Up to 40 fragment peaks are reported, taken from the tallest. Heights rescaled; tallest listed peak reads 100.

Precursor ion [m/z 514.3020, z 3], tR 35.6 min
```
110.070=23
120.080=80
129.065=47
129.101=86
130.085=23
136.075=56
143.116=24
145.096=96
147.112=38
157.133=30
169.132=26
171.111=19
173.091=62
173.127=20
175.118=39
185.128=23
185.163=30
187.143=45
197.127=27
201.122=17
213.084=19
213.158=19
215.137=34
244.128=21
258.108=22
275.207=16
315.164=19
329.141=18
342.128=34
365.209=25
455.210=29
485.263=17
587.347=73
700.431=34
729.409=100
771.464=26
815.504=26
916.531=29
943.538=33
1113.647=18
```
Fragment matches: y1 = 147.112 | y2 = 275.207 | y6 = 729.409 | y6++ = 365.209 | y8 = 943.538 | y10 = 1113.647 | b2 = 173.091 | b3 = 244.128 | b4 = 315.164 | b6 = 485.263 | y1-H2O = 129.101 | y1-NH3 = 130.085 | a2 = 145.096 | PDE internal = 342.128 | IPDE internal = 455.210
Assignment: TAAAIGITIPDELKK
Conf.: 99%
Modifications: none
Calculated mass: 1539.8872 Da
Intensity explained: 43%
Backbone bonds with an ion: 9 of 14
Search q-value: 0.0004
Order taken from the database: T1-A2, T8-I9, P10-L13

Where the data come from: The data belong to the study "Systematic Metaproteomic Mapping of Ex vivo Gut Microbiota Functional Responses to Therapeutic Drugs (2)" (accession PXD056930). Recorded for this sample: organism: human gut metagenome; material: feces (ex vivo cultured gut microbiota). The protease here was trypsin. MS2 spectra: HCD, acquired on Orbitrap Exploris 480.